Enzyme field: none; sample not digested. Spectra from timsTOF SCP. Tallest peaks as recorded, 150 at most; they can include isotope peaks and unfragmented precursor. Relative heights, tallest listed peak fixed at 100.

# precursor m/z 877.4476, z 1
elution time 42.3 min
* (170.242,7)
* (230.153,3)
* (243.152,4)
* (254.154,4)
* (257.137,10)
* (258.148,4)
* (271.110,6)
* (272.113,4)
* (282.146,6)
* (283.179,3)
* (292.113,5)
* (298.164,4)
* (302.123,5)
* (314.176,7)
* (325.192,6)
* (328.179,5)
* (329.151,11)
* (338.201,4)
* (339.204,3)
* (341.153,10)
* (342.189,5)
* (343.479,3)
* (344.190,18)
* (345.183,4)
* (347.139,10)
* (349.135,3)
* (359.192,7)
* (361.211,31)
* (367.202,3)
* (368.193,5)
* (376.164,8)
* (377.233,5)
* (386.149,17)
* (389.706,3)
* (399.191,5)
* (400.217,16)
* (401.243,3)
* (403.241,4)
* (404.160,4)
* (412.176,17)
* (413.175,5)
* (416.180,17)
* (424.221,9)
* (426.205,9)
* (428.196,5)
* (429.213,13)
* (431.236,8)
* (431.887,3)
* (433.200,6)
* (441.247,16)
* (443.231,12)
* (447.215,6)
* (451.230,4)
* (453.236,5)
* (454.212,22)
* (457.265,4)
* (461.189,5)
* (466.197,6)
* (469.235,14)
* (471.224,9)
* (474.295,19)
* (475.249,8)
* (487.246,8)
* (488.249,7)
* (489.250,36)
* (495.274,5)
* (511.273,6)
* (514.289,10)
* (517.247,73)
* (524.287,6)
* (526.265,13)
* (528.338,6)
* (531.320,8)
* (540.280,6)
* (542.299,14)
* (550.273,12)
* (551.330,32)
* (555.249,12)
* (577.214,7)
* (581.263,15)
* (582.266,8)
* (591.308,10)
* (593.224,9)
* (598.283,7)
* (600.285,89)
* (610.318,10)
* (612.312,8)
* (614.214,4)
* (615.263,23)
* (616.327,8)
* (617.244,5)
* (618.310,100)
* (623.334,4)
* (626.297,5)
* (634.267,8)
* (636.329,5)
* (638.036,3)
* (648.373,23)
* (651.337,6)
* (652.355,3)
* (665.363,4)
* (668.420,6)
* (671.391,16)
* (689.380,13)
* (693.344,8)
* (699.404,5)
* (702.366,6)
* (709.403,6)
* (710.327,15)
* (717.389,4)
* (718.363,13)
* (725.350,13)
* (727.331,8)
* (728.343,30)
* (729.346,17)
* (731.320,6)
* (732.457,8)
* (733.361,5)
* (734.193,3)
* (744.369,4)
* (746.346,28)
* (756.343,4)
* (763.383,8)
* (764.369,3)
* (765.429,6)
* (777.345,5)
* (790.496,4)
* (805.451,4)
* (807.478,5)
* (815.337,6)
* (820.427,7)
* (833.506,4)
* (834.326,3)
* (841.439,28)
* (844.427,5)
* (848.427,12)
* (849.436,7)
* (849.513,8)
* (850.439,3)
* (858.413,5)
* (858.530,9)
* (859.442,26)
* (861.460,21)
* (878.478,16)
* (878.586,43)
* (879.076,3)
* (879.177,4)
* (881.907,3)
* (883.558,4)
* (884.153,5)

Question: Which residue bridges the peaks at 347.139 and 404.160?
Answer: Difference 57.021, in line with glycine (G) (residue mass 57.021).

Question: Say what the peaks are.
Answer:
618.310 b7+
600.285 b7-H2O+
517.247 b6+
489.250 a6+
361.211 y3+
728.343 b8-H2O+
746.346 b8+
859.442 prec-H2O+
474.295 y4+
729.346 b8-H2O+ M+1
386.149 b5-H2O+
671.391 y7-H2O+
400.217 GITQ internal
718.363 a8+
689.380 y7+
514.289 y5-NH3+
347.139 b4+
376.164 a5+
531.320 y5+
359.192 SGIT internal
820.427 y8+
457.265 y4-NH3+
258.148 SGI internal
404.160 b5+

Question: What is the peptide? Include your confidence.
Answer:
1. GMASGITQI: 0.99

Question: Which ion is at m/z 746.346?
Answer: The ion b8+ accounts for m/z 746.346: the first 8 residues (GMASGITQ), charge 1+.

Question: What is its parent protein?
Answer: Mastermind-like protein 1 (MAML1, Q92585), residues 758 to 766.